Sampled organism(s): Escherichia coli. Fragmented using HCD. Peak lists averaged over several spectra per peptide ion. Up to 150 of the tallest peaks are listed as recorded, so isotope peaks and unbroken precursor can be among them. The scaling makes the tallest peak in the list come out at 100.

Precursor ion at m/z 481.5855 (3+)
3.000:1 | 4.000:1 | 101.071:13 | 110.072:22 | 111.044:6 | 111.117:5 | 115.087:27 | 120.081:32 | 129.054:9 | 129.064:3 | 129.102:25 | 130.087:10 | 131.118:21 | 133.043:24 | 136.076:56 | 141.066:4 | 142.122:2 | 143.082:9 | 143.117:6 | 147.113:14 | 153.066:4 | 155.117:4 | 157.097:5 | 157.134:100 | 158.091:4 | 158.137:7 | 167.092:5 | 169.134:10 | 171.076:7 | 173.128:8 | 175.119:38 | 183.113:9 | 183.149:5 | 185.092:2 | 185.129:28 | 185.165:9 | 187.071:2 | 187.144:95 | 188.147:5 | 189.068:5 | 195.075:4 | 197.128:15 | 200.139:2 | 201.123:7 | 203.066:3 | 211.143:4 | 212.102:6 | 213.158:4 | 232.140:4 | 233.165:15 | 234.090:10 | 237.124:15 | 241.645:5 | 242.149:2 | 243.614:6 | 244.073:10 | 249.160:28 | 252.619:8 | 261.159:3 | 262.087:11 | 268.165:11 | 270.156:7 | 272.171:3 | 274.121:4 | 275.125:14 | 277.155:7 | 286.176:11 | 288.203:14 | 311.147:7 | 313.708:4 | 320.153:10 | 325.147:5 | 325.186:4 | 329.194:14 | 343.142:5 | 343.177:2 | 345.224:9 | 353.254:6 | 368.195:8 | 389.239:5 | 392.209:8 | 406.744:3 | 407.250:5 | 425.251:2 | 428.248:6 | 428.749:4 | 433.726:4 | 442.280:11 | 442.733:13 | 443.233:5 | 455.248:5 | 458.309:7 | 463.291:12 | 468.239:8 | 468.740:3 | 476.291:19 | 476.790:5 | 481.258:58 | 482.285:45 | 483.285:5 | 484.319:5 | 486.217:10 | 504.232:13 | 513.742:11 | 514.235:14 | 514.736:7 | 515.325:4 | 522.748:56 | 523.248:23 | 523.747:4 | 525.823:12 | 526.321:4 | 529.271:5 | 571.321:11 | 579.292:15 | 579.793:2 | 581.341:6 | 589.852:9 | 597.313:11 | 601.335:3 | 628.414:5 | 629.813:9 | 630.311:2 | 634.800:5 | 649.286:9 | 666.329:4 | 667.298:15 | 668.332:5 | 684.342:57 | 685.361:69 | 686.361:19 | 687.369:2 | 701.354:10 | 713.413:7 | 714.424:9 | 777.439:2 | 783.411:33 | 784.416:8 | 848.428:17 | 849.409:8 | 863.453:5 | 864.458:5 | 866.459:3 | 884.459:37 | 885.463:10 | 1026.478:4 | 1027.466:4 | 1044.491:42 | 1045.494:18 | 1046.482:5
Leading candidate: ALTIC[Carbamidomethyl]TVSDH[Carbamidomethyl]IR [95%]
PTMs: carbamidomethylation on C5 and carbamidomethylation on H10; Elemental formula: C60H103N19O20S; Intensity explained: 37%; Source protein: Purine nucleoside phosphorylase DeoD-type (deoD, P0ABP8); Species: Escherichia coli; Order not shown by the fragments: A1-L2
What each peak is: 110.072 (imm. H), 133.043 (imm. C(cam)), 157.134 (a2), 158.091 (y1-17), 158.137 (a2+i), 175.119 (y1), 185.129 (b2), 241.645 (y3^2), 242.149 (y3^2+i), 268.165 (b3-18), 286.176 (b3), 288.203 (y2), 392.209 (y6^2), 433.726 (y7-18^2), 442.733 (y7^2), 443.233 (y7^2+i), 513.742 (y8-18^2), 514.235 (y8-17^2), 514.736 (y8-17^2+i), 522.748 (y8^2), 523.248 (y8^2+i), 523.747 (y8^2+2i), 579.292 (y9^2), 579.793 (y9^2+i), 597.313 (y4), 629.813 (y10^2), 630.311 (y10^2+i), 666.329 (y5-18), 684.342 (y5), 783.411 (y6), 784.416 (y6+i), 884.459 (y7), 885.463 (y7+i), 1026.478 (y8-18), 1027.466 (y8-17), 1044.491 (y8), 1045.494 (y8+i), 1046.482 (y8+2i)